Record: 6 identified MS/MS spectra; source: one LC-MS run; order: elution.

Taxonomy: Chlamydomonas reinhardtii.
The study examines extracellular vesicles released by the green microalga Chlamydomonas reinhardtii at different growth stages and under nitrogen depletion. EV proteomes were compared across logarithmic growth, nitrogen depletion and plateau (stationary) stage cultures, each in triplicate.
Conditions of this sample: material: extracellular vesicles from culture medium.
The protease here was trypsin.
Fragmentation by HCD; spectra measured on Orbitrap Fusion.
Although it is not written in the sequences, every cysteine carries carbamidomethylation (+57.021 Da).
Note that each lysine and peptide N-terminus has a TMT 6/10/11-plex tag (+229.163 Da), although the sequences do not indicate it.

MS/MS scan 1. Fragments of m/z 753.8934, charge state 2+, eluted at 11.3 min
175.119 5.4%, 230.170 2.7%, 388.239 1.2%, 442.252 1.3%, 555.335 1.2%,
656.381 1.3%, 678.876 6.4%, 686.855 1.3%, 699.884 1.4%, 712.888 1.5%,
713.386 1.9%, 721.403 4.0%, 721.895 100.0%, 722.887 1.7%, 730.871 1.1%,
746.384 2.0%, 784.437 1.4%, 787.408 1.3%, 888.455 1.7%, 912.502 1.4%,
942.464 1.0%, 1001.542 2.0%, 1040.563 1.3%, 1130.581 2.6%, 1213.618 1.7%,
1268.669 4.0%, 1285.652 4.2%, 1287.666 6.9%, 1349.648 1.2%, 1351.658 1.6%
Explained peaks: 175.12 is y1 | 230.17 is cleaved tag | 442.25 is b2-CH4SO | 555.34 is b3-CH4SO | 656.38 is b4-CH4SO | 721.90 is prec-CH4SO++ | 784.44 is b5-CH4SO | 787.41 is y6 | 888.46 is y7 | 912.50 is b6-CH4SO | 1001.54 is y8 | 1040.56 is b7-CH4SO | 1130.58 is y9 | 1268.67 is b9-CH4SO
Sequence: M(ox)ELTQQQIDR
Probability: 0.90
Could also be: none found
Calculated mass: 1505.7711 Da

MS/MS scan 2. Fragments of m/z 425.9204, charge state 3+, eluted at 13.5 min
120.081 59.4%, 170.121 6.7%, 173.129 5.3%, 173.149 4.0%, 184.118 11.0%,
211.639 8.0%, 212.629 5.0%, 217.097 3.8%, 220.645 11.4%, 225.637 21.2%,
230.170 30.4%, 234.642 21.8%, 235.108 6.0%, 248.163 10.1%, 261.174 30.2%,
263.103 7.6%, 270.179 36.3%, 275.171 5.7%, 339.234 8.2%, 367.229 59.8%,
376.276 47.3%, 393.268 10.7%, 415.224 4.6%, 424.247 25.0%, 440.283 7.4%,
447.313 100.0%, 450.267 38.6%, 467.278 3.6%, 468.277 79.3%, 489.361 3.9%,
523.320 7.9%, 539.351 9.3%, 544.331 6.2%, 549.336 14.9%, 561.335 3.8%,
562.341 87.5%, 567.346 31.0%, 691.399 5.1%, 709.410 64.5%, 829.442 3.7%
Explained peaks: 120.08 is immonium F | 184.12 is b1++ | 225.64 is b2-H2O++ | 230.17 is cleaved tag | 234.64 is b2++ | 235.11 is internal FD-CO | 263.10 is internal FD | 275.17 is b3-H2O++ | 339.23 is a1 | 367.23 is b1 | 376.28 is y1 | 415.22 is b5++ | 440.28 is a2 | 447.31 is y2 | 450.27 is b2-H2O | 468.28 is b2 | 539.35 is a3 | 544.33 is y3-H2O | 549.34 is b3-H2O | 562.34 is y3 | 567.35 is b3 | 691.40 is y4-H2O | 709.41 is y4 | 829.44 is b5
Sequence: HTVFDAK
Probability: 0.99
Could also be: none found
Calculated mass: 1274.7389 Da

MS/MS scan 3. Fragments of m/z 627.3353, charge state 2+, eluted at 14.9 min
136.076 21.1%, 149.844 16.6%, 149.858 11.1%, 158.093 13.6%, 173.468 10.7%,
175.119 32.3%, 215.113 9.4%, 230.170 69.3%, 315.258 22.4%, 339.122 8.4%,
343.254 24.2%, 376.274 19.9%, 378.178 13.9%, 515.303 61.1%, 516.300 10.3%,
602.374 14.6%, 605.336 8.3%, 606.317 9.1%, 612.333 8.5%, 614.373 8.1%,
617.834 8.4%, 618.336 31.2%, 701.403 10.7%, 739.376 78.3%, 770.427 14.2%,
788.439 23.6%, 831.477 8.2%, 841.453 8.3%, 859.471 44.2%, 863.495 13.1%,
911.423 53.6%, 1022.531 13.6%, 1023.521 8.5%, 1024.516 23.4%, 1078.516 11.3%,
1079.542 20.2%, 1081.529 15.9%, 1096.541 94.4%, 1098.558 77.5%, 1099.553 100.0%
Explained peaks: 136.08 is immonium Y | 158.09 is y1-NH3 | 175.12 is y1 | 215.11 is y2-NH3 | 230.17 is cleaved tag | 315.26 is a1 | 343.25 is b1 | 378.18 is y3-NH3 | 515.30 is b3 | 614.37 is b4 | 618.34 is prec-H2O++ | 701.40 is b5 | 739.38 is y7 | 770.43 is b6-H2O | 788.44 is b6 | 831.48 is a7 | 841.45 is b7-H2O | 859.47 is b7 | 911.42 is y9 | 1022.53 is b8 | 1079.54 is b9
Sequence: IGDVSSAYGR
Probability: 0.90
Could also be: none found
Calculated mass: 1252.6615 Da

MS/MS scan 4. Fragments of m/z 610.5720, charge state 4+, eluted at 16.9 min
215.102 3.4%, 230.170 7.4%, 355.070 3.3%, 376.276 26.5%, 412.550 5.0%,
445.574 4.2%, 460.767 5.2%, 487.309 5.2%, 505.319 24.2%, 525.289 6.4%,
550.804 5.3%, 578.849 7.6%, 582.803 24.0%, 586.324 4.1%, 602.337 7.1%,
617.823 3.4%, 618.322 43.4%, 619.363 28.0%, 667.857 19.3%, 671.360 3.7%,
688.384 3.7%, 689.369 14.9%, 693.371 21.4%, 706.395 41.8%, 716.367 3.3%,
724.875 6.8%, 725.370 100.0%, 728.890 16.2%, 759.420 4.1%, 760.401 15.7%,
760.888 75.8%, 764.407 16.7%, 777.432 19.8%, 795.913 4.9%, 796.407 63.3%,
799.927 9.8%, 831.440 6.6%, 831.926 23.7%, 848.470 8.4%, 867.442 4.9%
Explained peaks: 215.10 is internal VD | 230.17 is cleaved tag | 376.28 is y1 | 460.77 is b4++ | 487.31 is y2-H2O | 505.32 is y2 | 525.29 is b5++ | 582.80 is b6++ | 602.34 is y3-NH3 | 618.32 is b7++ | 619.36 is y3 | 667.86 is b8++ | 688.38 is y4-H2O | 689.37 is y4-NH3 | 706.40 is y4 | 716.37 is b9-H2O++ | 725.37 is b9++ | 759.42 is y5-H2O | 760.40 is y5-NH3 | 760.89 is b10++ | 777.43 is y5 | 796.41 is b11++ | 831.44 is y6-NH3 | 831.93 is b12++ | 848.47 is y6 | 867.44 is b13++
Sequence: M(ox)DKAEDAVDAAAASNEK
Probability: 0.99
Could also be: none found
Calculated mass: 2438.2568 Da

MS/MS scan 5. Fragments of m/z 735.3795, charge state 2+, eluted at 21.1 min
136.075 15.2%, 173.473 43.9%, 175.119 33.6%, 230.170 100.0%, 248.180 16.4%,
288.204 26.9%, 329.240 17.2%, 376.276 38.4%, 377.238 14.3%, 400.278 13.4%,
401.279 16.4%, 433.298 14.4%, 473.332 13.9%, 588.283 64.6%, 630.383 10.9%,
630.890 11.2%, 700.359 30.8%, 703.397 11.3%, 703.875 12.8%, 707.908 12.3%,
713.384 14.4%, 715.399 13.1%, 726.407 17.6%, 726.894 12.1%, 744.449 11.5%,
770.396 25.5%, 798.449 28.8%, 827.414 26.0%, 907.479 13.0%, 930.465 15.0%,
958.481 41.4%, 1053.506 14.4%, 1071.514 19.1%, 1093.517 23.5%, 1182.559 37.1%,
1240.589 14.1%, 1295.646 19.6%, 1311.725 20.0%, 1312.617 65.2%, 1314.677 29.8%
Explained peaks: 136.08 is immonium Y | 175.12 is y1 | 230.17 is cleaved tag | 288.20 is y2 | 377.24 is b1 | 700.36 is y6 | 770.40 is b4 | 827.41 is b5 | 930.47 is y8 | 1053.51 is b7 | 1093.52 is y9 | 1182.56 is b8 | 1295.65 is b9
Sequence: FYTEGPEELR
Probability: 0.99
Could also be: none found
Calculated mass: 1468.7401 Da

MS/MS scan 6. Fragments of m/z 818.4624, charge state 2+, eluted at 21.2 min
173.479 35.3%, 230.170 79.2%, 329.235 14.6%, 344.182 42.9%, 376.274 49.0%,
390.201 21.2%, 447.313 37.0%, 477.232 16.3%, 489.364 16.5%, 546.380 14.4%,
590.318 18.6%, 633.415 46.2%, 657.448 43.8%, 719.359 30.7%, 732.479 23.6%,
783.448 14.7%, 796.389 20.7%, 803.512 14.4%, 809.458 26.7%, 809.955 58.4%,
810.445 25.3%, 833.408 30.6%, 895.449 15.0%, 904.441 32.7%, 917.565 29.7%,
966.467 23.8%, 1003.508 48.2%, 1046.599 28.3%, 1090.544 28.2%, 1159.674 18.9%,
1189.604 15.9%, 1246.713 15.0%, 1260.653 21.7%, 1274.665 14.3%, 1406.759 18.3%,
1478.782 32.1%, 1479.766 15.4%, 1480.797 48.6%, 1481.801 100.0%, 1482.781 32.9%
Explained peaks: 230.17 is cleaved tag | 376.27 is y1 | 390.20 is b1 | 447.31 is y2 | 477.23 is b2 | 546.38 is y3 | 590.32 is b3 | 633.42 is y4 | 719.36 is b4 | 732.48 is y5 | 803.51 is y6 | 809.46 is prec-H2O++ | 809.96 is prec-NH3++ | 833.41 is b5 | 904.44 is b6 | 917.57 is y7 | 1003.51 is b7 | 1046.60 is y8 | 1090.54 is b8 | 1159.67 is y9 | 1189.60 is b9 | 1246.71 is y10 | 1260.65 is b10
Sequence: CSLENAVSVAK
Probability: 0.99
Could also be: none found
Calculated mass: 1634.9067 Da